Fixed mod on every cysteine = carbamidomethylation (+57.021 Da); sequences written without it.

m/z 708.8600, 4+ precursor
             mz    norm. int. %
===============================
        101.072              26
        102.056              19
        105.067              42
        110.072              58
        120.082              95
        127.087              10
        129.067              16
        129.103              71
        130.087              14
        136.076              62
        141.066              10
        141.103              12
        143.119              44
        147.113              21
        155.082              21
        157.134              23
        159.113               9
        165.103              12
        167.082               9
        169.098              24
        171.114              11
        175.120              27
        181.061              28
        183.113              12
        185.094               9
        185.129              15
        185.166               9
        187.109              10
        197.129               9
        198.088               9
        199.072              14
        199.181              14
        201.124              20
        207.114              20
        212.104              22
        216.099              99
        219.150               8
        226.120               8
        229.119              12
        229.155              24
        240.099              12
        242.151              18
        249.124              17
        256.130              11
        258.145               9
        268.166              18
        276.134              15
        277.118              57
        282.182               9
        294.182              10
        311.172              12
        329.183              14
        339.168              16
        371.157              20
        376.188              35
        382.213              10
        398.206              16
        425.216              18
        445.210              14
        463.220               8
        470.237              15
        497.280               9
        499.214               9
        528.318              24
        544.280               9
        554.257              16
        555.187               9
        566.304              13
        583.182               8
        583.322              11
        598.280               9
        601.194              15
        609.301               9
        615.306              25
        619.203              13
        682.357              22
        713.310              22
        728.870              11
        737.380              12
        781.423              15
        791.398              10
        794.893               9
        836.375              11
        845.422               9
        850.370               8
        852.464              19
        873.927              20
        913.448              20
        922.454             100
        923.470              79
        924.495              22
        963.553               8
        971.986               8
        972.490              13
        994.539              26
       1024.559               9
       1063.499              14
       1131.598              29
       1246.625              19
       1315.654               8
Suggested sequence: SQLSVFEVVPGTDQVDHAAAVKEYSR (99%)
Elemental formula: C124H194N34O42
Protein match: Germinal-center associated nuclear protein (MCM3AP, O60318)
Position in protein: 653-678
Taxon: Homo sapiens
Measured neutral mass: 2831.411 Da
Residues the ladder does not order: S1-Q2, S4-E7, Q14-V15, Y24-S25
Peak assignments: 922.454 -> y_17^2+ | 216.099 -> b_2 | 120.082 -> imm(F) | 136.076 -> imm(Y) | 110.072 -> imm(H) | 277.118 -> int(FE) | 143.119 -> int(AV-28) | 376.188 -> int(VFE) | 1131.598 -> y_10 | 175.120 -> y_1 | 101.072 -> imm(Q) | 994.539 -> y_9 | 615.306 -> y_17^3+ | 169.098 -> int(SV-18) | 682.357 -> y_5 | 155.082 -> int(PG) | 873.927 -> y_16^2+ | 201.124 -> int(LS) | 913.448 -> y_17-18^2+ | 371.157 -> int(PGTD) | 852.464 -> y_7 | 102.056 -> imm(E) | 1246.625 -> y_11 | 425.216 -> y_3 | 242.151 -> int(QL) | 249.124 -> int(FE-28) | 398.206 -> b_4-18 | 554.257 -> y_4 | 781.423 -> y_6 | 199.072 -> b_2-17 | 329.183 -> b_3 | 972.490 -> y_18^2+ 13C | 566.304 -> y_10^2+ | 183.113 -> int(LS-18) | 737.380 -> y_13^2+ | 311.172 -> b_3-18 | 229.119 -> int(EV) | 171.114 -> int(AV) | 728.870 -> y_13-17^2+ | 256.130 -> int(PGT) | 127.087 -> int(PG-28) | 382.213 -> y_6-18^2+ | 187.109 -> int(SV) | 791.398 -> b_7 | 497.280 -> b_5-18 | 258.145 -> int(KE) | 197.129 -> int(VP) | 845.422 -> y_15^2+ | 499.214 -> int(PGTDQ) | 794.893 -> y_14^2+ | 198.088 -> b_2-18 | 159.113 -> int(SV-28) | 463.220 -> int(SVFE) | 971.986 -> y_18^2+

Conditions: Origin (species): Homo sapiens. The sample: material: peripheral blood mononuclear cells; treatment: inflammatory stimulation plus dexamethasone; extract: nuclear proteins; method: Q Exactive LC-MS/MS. Protease: trypsin. Fragmentation technique: HCD.